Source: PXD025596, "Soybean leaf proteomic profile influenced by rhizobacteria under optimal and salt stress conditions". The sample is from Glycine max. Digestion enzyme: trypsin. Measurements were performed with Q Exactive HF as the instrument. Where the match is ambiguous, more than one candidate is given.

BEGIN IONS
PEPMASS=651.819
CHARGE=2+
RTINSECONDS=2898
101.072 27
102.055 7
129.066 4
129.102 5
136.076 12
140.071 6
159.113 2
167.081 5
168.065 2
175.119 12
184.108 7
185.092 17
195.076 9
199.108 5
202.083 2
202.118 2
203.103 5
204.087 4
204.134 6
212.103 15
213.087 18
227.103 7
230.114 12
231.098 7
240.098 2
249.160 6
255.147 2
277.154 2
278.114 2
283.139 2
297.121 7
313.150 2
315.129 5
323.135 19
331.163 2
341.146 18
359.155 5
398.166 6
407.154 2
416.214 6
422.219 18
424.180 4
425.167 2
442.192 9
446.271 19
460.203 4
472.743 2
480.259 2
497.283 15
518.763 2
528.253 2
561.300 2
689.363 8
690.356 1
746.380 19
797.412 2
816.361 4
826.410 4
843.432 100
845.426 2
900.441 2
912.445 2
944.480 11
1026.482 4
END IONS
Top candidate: ETQTPGGADSALR
Confidence: 99%
Mods: none; Calculated mass: 1301.6212 Da; Explained intensity: 66%; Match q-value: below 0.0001
Marked peaks: 101.07 (imm. Q); 102.06 (a1); 129.07 (internal-GA); 175.12 (y1); 199.11 (internal-TP); 202.12 (internal-TQ-CO); 203.10 (a2); 212.10 (internal-PGG); 213.09 (b2-H2O); 230.11 (internal-TQ); 231.10 (b2); 283.14 (internal-PGGA); 313.15 (internal-TPGG); 331.16 (a3); 341.15 (b3-H2O); 359.16 (b3); 398.17 (internal-PGGAD); 422.22 (y9++); 442.19 (b4-H2O); 446.27 (y4); 460.20 (b4); 472.74 (y10++); 561.30 (y5); 689.36 (y7); 746.38 (y8); 826.41 (y9-NH3); 843.43 (y9); 944.48 (y10)